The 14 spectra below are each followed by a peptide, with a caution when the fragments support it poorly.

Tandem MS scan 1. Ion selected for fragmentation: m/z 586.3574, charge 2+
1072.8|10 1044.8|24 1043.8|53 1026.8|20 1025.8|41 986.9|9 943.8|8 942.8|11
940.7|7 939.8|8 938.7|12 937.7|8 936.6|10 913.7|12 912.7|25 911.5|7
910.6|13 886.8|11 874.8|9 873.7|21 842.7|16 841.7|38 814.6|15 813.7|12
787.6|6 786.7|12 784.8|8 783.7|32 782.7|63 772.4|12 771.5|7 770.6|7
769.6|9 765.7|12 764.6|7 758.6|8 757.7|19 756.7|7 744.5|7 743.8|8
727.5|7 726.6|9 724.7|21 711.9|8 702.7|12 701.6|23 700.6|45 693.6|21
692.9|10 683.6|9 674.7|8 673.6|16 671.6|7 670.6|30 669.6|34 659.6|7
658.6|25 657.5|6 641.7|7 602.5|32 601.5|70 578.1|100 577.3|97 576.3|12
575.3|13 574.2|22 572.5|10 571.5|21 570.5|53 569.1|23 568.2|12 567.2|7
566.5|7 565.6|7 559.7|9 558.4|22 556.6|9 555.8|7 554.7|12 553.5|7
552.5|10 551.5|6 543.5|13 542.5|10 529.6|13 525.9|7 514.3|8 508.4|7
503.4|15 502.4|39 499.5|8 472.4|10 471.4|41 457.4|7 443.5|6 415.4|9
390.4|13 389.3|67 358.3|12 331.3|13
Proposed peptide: KGLSLNLDALK (0.99)
Precursor error: +2.6 ppm; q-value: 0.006; Residues whose order the peaks leave open: none
Peak labels:
y3 331.3
b5 499.5
y5-17 542.5
y5 559.7
parent-18^2 577.3
y6 673.6
y6 M+1 674.7
b7 726.6
y7-17 769.6
y7 786.7
y7 M+1 787.6
b8 841.7
b8 M+1 842.7
y8 873.7
y8 M+1 874.8
b9 912.7
b9 M+1 913.7
y9 986.9
b10 1025.8
b10 M+1 1026.8
y10 1043.8
y10 M+1 1044.8

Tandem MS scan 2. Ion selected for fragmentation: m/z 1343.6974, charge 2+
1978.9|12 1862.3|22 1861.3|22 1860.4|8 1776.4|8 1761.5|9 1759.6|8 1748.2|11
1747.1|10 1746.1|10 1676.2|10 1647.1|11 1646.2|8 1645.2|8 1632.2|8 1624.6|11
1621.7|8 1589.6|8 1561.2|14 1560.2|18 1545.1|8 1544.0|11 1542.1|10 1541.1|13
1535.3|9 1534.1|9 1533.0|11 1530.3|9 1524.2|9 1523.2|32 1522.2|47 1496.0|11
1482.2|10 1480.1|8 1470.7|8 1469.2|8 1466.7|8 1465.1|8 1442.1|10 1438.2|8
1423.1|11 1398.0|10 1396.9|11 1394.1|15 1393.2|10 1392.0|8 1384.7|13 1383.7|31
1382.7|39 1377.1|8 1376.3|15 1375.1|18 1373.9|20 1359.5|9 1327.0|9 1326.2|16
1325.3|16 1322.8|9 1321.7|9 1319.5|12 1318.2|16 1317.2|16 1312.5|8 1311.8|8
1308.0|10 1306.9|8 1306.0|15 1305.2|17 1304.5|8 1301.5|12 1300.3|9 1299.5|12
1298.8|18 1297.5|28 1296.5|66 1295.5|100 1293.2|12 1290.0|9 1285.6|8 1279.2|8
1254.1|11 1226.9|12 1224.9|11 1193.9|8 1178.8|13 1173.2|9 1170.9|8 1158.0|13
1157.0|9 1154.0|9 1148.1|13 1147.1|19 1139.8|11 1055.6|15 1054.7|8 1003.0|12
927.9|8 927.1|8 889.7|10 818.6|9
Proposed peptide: INTEVLGVSVDSVFSHLAWVQTER (0.90)
Precursor error: +1.5 ppm; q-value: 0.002; Residues whose order the peaks leave open: I1-V8, S9-D11, S12-V13, W19-R24
Peak labels:
y6 818.6
y7 889.7
y8 1003.0
y9 1139.8
y10 1226.9
y11 1373.9
y11 M+1 1375.1
y13 1560.2
y13 M+1 1561.2
y16 1861.3
y16 M+1 1862.3

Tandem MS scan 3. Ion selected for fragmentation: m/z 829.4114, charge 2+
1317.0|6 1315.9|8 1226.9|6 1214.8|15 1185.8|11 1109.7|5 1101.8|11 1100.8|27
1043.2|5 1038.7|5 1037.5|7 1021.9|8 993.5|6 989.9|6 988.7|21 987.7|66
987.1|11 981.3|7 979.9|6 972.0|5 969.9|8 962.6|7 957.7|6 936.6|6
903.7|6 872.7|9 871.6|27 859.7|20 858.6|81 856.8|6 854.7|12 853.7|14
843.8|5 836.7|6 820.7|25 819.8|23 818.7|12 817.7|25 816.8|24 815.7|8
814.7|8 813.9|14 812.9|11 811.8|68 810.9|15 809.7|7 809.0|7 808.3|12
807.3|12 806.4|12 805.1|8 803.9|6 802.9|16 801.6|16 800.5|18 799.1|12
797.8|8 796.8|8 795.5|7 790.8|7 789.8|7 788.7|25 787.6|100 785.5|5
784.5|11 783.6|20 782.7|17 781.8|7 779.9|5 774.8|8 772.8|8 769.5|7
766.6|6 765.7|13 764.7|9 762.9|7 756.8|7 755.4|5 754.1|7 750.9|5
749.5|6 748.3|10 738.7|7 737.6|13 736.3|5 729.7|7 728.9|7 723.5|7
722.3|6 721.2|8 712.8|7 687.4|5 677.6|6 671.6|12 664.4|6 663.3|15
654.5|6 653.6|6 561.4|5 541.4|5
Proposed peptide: LAASTNLEAPEEWAR (0.99)
Precursor error: -1.5 ppm; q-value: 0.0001; Residues whose order the peaks leave open: L1-A2, A3-S4, P10-E11, W13-R15
Peak labels:
b6-17 541.4
y4 561.4
b7-18 653.6
b7-17 654.5
b7 671.6
y13^2 737.6
b8-18 782.7
b8-17 783.6
b8-17 M+1 784.5
y6 787.6
y6 M+1 788.7
parent-18^2 820.7
b9-18 853.7
y7 858.6
y7 M+1 859.7
b9 871.6
b9 M+1 872.7
y8 987.7
y8 M+1 988.7
y9 1100.8
y9 M+1 1101.8
y10 1214.8
b12 1226.9
y11 1315.9
y11 M+1 1317.0

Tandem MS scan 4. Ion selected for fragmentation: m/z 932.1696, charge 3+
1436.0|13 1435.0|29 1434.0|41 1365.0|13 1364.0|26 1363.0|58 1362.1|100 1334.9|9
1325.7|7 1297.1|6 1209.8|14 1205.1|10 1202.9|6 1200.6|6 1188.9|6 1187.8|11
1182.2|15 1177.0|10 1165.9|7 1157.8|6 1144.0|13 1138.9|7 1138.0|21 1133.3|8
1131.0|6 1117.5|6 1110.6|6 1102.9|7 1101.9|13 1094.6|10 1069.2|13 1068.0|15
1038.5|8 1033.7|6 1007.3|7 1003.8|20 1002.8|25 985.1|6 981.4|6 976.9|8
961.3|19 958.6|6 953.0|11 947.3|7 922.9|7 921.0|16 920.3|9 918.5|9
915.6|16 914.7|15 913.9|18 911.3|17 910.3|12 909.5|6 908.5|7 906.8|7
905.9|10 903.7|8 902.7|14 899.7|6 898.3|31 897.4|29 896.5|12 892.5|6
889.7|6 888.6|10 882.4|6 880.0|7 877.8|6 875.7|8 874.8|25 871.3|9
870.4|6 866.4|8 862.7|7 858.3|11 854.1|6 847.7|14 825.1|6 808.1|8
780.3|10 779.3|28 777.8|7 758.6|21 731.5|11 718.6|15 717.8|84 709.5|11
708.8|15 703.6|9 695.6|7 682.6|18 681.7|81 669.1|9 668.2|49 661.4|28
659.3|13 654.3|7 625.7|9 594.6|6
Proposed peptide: AIRPDQGSTFNFVPYVQPIYGAILK (0.90)
Precursor error: +0.6 ppm; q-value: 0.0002; Source protein: Cullin-associated NEDD8-dissociated protein 1 (SELMODRAFT_142797, D8QSE9); Residues whose order the peaks leave open: A1-N11, P14-Y15, I19-K25
Peak labels:
b12^2 668.2
y12^2 681.7
b13-18^2 708.8
b13^2 717.8
y7 777.8
b15^2 847.7
y8 874.8
y8 M+1 875.7
b16^2 897.4
b17^2 961.3
y9 1002.8
y10 1101.9
y10 M+1 1102.9
b11 1187.8
b11 M+1 1188.9
b12 1334.9
y12 1362.1
y12 M+1 1363.0
b13 1434.0
b13 M+1 1435.0

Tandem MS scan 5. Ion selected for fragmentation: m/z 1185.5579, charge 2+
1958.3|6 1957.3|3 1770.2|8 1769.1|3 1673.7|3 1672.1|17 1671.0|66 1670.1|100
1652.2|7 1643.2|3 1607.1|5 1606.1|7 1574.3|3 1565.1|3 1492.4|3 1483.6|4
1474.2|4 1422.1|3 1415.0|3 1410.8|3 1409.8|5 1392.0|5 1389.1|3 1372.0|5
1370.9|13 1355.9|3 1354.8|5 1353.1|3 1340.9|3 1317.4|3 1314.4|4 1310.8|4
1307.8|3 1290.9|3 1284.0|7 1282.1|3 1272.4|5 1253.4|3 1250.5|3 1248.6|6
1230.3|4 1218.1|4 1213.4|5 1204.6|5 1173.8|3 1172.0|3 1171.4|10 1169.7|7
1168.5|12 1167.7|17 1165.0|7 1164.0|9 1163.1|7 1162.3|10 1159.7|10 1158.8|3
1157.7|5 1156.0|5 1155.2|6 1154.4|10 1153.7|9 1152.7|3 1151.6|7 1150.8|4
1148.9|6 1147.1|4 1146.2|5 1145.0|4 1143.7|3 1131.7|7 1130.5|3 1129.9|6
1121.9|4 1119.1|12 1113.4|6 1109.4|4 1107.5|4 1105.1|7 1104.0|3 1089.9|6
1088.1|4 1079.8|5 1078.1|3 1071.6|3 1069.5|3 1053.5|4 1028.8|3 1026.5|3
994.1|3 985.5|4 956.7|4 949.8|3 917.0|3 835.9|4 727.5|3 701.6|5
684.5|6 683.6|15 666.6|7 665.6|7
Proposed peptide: GTGVVTSVPSDSPDDYM(+15.99)ALSDLK (0.90)
Precursor error: +2.9 ppm; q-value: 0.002; Residues whose order the peaks leave open: G1-S7, P9-D11, P13-D14, Y16-K23
Peak labels:
b8-18 683.6
b8-18 M+1 684.5
b8 701.6
y8 956.7
y9 1071.6
y11 1284.0
y12 1370.9
y12 M+1 1372.0
b15 1415.0
y15 1670.1
y15 M+1 1671.0
y16 1769.1

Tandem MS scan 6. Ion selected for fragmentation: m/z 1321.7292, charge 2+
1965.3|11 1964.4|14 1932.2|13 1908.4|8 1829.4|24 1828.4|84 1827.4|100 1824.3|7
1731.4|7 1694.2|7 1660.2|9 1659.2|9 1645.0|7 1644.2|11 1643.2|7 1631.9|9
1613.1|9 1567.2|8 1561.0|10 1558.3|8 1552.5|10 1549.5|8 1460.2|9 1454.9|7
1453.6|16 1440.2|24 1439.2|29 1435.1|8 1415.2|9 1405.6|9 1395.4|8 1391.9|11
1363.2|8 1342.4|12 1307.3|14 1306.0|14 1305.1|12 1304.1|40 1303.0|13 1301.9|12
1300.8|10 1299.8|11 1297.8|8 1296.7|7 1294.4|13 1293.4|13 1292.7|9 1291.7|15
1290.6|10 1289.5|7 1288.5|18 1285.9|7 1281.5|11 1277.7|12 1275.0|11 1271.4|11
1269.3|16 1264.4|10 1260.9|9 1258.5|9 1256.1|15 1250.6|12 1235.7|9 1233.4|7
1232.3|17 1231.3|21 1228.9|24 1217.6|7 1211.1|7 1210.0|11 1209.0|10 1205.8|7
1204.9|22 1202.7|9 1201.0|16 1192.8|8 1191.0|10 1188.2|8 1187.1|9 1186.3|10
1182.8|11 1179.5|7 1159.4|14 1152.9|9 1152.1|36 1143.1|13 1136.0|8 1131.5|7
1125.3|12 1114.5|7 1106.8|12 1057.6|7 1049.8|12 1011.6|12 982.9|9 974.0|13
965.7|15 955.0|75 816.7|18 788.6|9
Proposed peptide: (+42.01)-ALNPQLHPSGFPLPFVNEVLALAR (0.99)
Precursor error: +2.2 ppm; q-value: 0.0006; Source protein: GRAM domain-containing protein (SELMODRAFT_109689, D8S6U6); Residues whose order the peaks leave open: A1-L2, P4-L6, P8-S9, P14-F15, V16-R24
Peak labels:
a7 788.6
b7 816.7
y18^2 or b9-18 982.9
b10 1057.6
y21^2 1152.1
b11 1204.9
b11 M+1 1205.8
y22^2 1209.0
y11 1228.9
b12 1301.9
b13 1415.2
y13 1439.2
y13 M+1 1440.2
y15 1643.2
b15 1659.2
b15 M+1 1660.2
y17 1827.4
y17 M+1 1828.4
y18 1964.4
y18 M+1 1965.3

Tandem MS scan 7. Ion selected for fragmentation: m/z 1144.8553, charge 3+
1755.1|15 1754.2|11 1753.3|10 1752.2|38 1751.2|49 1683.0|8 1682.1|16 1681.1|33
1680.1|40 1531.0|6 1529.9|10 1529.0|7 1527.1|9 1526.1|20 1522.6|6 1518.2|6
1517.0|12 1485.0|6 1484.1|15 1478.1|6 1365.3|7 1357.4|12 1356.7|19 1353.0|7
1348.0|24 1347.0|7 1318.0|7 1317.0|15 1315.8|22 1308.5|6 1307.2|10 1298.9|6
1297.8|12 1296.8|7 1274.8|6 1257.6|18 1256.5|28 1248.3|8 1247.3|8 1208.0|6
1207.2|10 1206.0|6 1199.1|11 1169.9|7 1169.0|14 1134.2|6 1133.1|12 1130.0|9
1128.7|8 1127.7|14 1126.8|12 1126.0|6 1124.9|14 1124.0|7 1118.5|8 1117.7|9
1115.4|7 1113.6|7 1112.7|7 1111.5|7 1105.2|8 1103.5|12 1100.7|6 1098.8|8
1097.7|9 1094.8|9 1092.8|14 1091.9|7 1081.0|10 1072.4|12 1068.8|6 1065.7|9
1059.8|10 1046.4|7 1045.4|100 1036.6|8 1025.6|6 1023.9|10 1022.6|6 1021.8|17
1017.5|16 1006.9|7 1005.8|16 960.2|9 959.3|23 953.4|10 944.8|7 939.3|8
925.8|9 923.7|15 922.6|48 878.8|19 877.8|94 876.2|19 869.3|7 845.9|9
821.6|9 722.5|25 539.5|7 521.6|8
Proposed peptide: GYYPVWQHLENEYPGANVM(+15.99)FVTVTDDESR (0.90)
Precursor error: +1.0 ppm; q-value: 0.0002; Residues whose order the peaks leave open: G1-Y3, P4-N11, P14-A16, N17-V18, T24-R29
Peak labels:
y6 722.5
y7 821.6
y16^2 877.8
y8 922.6
y8 M+1 923.7
b16^2 953.4
y17^2 959.3
y26^3 1017.5
y9 1021.8
y9 M+1 1022.6
y18^2 1023.9
b18^2 1059.8
b9-17 1127.7
b9-17 M+1 1128.7
b19^2 1133.1
b21-18^2 1247.3
b21^2 1256.5
b22-18^2 or y11-18 1297.8
y11 1315.8
y11 M+1 1317.0
y13 1529.0
b13 or y28-17^2 1680.1

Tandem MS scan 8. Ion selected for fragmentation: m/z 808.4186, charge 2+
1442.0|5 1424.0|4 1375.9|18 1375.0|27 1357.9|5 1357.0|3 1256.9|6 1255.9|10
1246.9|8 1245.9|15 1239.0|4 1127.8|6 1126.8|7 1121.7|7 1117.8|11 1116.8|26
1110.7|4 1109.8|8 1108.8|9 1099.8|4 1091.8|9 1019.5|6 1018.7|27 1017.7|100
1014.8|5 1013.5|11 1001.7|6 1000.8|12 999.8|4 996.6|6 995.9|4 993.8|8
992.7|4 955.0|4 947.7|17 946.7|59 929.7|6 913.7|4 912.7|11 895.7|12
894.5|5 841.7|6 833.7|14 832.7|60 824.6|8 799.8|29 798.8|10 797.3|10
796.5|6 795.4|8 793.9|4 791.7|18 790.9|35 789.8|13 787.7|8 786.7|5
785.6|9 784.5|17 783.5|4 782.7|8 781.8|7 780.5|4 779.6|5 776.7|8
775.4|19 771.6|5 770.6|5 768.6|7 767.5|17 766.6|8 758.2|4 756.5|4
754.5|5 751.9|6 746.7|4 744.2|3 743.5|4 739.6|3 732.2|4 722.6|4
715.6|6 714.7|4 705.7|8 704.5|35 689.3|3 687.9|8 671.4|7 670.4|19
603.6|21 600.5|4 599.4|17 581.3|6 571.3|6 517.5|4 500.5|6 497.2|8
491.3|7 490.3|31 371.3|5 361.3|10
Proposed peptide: LQEEVANGATIESVR (0.99)
Precursor error: +0.8 ppm; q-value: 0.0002; Residues whose order the peaks leave open: L1-Q2, S13-V14
Peak labels:
y3 361.3
b3 371.3
y4 490.3
y4 M+1 491.3
b4 500.5
b5-18 581.3
b5 599.4
b5 M+1 600.5
y5 603.6
b6 670.4
b6 M+1 671.4
y6 704.5
y6 M+1 705.7
b7-18 766.6
b7-17 767.5
b7-17 M+1 768.6
y7 775.4
b7 784.5
b7 M+1 785.6
parent-18^2 799.8
b8-17 824.6
y8 832.7
y8 M+1 833.7
b8 841.7
b9-18 894.5
b9-17 895.7
b9 912.7
b9 M+1 913.7
y9-17 929.7
y9 946.7
y9 M+1 947.7
b10-17 996.6
y10-18 999.8
b10 1013.5
y10 1017.7
y10 M+1 1018.7
b11-18 1108.8
y11 1116.8
y11 M+1 1117.8
b11 1126.8
b11 M+1 1127.8
y12 1245.9
y12 M+1 1246.9
b12 1255.9
b12 M+1 1256.9
y13 1375.0
y13 M+1 1375.9
b14 1442.0

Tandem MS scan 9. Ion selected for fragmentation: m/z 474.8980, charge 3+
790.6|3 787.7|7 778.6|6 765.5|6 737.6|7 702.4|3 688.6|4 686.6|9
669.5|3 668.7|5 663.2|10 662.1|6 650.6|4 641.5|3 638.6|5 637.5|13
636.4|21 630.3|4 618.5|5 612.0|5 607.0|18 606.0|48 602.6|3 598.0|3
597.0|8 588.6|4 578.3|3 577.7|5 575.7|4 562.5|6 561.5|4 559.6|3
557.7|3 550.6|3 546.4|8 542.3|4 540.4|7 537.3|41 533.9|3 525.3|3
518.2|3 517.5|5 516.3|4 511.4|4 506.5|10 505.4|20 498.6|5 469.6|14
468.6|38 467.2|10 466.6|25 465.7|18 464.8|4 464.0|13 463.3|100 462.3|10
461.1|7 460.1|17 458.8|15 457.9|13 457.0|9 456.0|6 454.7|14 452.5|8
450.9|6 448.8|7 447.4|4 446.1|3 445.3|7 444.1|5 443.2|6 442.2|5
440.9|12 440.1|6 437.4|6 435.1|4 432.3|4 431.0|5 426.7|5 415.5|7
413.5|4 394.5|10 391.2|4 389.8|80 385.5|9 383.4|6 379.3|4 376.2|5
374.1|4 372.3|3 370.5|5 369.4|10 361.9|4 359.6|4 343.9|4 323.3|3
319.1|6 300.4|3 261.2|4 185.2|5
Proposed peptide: VLKDETTMDENK (0.99)
Precursor error: +1.0 ppm; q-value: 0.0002; Residues whose order the peaks leave open: V1-L2, K3-T6, D9-E10, N11-K12
Peak labels:
y2 261.2
y6^2 369.4
b7-18^2 385.5
b7^2 394.5
b8^2 460.1
y4 505.4
y10^2 606.0
y5 636.4
b6 686.6

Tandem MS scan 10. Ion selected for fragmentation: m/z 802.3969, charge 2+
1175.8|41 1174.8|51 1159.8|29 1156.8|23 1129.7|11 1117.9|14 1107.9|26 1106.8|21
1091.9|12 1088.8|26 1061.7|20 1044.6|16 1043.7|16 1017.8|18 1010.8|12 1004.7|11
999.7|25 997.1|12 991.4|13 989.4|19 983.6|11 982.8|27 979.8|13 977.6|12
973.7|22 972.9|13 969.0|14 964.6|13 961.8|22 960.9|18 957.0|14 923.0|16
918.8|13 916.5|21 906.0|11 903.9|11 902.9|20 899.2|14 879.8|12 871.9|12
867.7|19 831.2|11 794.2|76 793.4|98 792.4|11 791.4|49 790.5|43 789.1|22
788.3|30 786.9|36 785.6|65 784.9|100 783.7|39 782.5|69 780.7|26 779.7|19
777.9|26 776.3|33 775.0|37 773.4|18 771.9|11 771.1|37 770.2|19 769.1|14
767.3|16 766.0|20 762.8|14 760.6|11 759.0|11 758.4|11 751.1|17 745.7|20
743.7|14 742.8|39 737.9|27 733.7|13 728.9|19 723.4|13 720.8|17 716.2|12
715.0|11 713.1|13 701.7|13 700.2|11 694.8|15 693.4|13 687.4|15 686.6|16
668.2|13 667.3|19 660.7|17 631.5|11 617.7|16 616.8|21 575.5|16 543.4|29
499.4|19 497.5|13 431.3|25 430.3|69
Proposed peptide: TLDDGETDTLIPGTR (0.35) / TLDDGETDTIIPGTR (0.35)
Leucine and isoleucine cannot be told apart here.
Peak labels for the first candidate:
y4 430.3
y4 M+1 431.3
y5 543.4
b6 631.5
parent-18^2 793.4
y9 973.7
b10 1061.7
y11 1159.8
b11 1174.8
b11 M+1 1175.8

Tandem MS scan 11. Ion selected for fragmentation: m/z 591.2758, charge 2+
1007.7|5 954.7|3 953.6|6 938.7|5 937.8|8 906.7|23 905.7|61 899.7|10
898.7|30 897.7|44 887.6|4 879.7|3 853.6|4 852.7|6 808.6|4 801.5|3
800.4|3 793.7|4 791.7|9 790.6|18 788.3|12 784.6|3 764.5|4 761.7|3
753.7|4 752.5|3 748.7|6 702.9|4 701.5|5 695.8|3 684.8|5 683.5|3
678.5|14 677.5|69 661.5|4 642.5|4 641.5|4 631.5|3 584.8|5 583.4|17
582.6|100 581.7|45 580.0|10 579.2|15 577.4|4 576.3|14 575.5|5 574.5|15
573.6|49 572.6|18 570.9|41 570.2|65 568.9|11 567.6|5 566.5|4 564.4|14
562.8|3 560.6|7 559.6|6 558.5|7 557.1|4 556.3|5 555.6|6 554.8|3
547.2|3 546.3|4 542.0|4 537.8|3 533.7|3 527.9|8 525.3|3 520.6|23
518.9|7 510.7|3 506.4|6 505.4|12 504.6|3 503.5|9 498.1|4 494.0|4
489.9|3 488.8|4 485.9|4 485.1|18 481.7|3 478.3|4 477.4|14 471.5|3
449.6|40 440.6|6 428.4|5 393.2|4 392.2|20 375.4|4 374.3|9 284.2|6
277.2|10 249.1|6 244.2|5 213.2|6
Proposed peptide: FEDLSSEAQR (0.99)
Precursor error: +0.9 ppm; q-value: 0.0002; Residues whose order the peaks leave open: F1-E2, A8-R10
Peak labels:
a2 249.1
b2 277.2
y3 374.3
b3 392.2
b3 M+1 393.2
a4 477.4
y4 503.5
y4 M+1 504.6
b4 505.4
parent-18^2 582.6
b6-18 661.5
y6 677.5
y6 M+1 678.5
y7 790.6
y7 M+1 791.7
y8-18 887.6
y8 905.7
y8 M+1 906.7

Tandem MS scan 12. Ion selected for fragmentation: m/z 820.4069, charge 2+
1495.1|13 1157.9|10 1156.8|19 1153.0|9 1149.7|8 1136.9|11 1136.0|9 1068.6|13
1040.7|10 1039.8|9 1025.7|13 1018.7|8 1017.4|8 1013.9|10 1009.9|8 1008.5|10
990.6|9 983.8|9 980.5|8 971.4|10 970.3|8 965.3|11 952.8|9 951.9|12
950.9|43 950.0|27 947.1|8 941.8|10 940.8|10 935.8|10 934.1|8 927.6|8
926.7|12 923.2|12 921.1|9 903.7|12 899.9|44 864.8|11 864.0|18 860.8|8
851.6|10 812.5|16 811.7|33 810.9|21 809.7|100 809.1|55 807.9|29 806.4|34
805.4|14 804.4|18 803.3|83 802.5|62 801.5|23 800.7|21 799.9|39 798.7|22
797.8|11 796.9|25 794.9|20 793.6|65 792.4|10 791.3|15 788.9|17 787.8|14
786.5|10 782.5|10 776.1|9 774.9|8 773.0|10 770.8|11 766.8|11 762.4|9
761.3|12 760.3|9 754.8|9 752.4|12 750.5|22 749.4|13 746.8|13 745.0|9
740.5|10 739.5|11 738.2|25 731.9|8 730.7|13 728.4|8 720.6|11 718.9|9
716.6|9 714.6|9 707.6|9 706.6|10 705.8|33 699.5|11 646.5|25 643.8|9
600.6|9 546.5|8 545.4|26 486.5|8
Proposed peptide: DAALLMVQYMDEIK (0.60)
Peak labels:
parent-18^2 811.7

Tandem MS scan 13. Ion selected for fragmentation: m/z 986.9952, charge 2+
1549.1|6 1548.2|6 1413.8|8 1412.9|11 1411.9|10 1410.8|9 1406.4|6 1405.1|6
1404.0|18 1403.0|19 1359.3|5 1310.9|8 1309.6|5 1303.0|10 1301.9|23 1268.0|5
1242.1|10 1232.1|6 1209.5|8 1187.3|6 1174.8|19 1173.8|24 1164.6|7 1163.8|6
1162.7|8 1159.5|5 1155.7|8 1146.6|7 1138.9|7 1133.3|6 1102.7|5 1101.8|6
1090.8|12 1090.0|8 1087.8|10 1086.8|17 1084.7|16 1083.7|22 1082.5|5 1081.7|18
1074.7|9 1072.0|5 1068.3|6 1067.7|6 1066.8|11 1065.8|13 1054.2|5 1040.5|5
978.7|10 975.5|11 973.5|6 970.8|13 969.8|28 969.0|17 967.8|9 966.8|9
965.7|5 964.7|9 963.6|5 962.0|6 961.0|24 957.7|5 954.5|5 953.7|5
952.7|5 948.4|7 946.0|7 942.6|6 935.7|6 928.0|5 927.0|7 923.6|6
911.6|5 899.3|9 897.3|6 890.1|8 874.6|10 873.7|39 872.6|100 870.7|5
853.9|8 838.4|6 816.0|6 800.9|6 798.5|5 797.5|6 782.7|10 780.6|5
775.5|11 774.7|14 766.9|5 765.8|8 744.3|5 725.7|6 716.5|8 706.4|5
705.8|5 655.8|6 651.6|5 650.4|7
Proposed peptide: QDITITGASTLPQDEVER (0.90)
Precursor error: +0.5 ppm; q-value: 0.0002; Residues whose order the peaks leave open: Q1-I5, G7-A8, T10-L11, P12-R18
Peak labels:
b9-17 870.7
y7 872.6
y7 M+1 873.7
y9 1086.8
y9 M+1 1087.8
b11 1101.8
b11 M+1 1102.7
y10-18 1155.7
y10 1173.8
y10 M+1 1174.8
y12 1301.9
y12 M+1 1303.0
y13 1403.0
y13 M+1 1404.0

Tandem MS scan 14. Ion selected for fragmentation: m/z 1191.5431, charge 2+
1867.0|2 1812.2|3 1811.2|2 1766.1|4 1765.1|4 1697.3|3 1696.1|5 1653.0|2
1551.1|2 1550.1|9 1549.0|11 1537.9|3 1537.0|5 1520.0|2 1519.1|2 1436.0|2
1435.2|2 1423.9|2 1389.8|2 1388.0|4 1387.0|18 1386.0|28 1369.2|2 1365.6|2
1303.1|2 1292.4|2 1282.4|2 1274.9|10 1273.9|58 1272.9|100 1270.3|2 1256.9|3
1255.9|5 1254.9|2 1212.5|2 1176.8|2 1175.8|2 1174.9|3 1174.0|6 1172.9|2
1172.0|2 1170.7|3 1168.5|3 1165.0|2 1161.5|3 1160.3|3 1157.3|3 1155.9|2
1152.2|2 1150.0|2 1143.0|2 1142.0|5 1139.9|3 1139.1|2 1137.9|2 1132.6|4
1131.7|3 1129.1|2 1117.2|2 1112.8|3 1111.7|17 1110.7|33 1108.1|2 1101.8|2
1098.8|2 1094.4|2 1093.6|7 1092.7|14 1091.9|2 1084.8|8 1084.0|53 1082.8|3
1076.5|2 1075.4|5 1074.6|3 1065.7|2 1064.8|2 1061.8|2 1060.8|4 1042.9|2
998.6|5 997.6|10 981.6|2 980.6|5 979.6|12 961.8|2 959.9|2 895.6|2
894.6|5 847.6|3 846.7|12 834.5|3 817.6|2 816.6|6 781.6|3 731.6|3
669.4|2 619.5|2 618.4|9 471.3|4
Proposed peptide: SEPEEDFYLPDTIDITNNNR (0.99)
Precursor error: +2.4 ppm; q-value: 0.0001; Source protein: Rab family GTPase (Rab7-1, D8RRT7); Residues whose order the peaks leave open: S1-E2, P3-D6, P10-D11, T16-R20
Peak labels:
y5 618.4
y5 M+1 619.5
b6-18 669.4
y6 731.6
b7-18 816.6
b7-18 M+1 817.6
b7 834.5
y7 846.7
y7 M+1 847.6
y8 959.9
b8-18 979.6
b8 997.6
b8 M+1 998.6
y9 1060.8
y9 M+1 1061.8
a9 1082.8
y18^2 1084.0
b9-18 1092.7
b9 1110.7
b9 M+1 1111.7
y11-18 1254.9
y11-17 1255.9
y11-17 M+1 1256.9
y11 1272.9
y11 M+1 1273.9
y12 1386.0
y12 M+1 1387.0
b13 1537.0
b13 M+1 1537.9
y13 1549.0
y13 M+1 1550.1
y14 1696.1
y14 M+1 1697.3
b15 1765.1
b15 M+1 1766.1

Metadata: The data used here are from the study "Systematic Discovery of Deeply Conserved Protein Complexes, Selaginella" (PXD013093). The material is from Selaginella moellendorffii. Native extract in Tris/NaCl/NP40 buffer; SEC or triple-column ion exchange (PolyWax, PolyWax, PolyCAT) HPLC fractionation; SP3 or ultrafiltration buffer exchange, reduction/alkylation, trypsin digest, C18 desalting; 75 min data-dependent LC-MS/MS on Orbitrap Fusion/Lumos. The digestion used trypsin. MS used: Orbitrap Fusion Lumos. Fragment m/z values are accurate only to about 0.5.